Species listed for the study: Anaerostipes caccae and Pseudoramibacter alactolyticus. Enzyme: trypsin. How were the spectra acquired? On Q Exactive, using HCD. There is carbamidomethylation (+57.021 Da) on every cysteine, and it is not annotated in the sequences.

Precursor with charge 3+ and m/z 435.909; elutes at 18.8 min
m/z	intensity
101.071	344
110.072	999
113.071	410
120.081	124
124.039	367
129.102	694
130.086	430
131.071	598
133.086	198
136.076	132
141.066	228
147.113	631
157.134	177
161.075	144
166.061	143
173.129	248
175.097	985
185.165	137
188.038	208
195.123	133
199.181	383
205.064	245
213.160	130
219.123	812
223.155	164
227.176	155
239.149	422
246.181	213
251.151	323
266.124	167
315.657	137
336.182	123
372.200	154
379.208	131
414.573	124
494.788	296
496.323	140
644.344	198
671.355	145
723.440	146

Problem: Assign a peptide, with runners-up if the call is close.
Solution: GM[+15.9949]IHQVQHLVK
Certainty: almost certain, 99%

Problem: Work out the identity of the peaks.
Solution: 110.072 = imm(H); 129.102 = y1-H2O; 147.113 = y1; 130.086 = y1-NH3; 101.071 = imm(Q); 494.788 = y8^2; 205.064 = b2; 141.066 = b2-CH4SO; 246.181 = y2; 496.323 = y4; 379.208 = internal-IHQ; 414.573 = precursor-CH4SO^3